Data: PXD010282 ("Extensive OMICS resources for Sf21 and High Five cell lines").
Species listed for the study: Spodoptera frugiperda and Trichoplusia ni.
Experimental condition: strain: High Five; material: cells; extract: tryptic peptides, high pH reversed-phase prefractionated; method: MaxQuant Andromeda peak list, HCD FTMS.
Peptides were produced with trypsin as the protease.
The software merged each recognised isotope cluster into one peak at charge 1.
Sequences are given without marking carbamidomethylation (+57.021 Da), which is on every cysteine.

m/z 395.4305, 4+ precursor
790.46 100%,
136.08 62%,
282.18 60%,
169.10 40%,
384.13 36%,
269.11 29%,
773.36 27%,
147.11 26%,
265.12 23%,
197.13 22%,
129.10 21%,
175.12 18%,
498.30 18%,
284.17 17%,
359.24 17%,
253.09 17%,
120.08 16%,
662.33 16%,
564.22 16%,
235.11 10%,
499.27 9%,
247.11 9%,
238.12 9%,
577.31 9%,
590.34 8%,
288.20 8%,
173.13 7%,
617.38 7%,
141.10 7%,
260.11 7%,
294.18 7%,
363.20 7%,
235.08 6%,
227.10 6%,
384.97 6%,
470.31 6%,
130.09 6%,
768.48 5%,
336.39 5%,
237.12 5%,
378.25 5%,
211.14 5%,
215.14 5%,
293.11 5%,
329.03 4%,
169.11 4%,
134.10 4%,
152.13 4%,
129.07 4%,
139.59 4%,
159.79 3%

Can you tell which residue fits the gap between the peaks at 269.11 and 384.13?
With a residue mass of 115.03, aspartate (D) matches the gap of 115.02.

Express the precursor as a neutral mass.
1577.693 Da, calculated as (m/z − 1.00728) × 4.

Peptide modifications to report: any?
Negative.

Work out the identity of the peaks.
147.11: y1
284.17: y2
499.27: y4
662.33: y5
269.11: b2
384.13: b3
129.10: y1-H2O
130.09: y1-NH3
773.36: y6-H2O
136.08: Y immonium

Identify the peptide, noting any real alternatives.
#1 MHDYQIEYTNHK (confidence 0.99)

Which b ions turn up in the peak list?
b2 and b3.

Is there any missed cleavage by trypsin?
No site was missed.

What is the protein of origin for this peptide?
SFRICE_007005 (SFRICE_007005, A0A2H1WK67, Spodoptera frugiperda), residues 313 to 324 (other genes whose proteins hold it: 3).

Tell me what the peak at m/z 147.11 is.
m/z 147.11 is labelled y1, which refers to the last residue (K), charge 1+.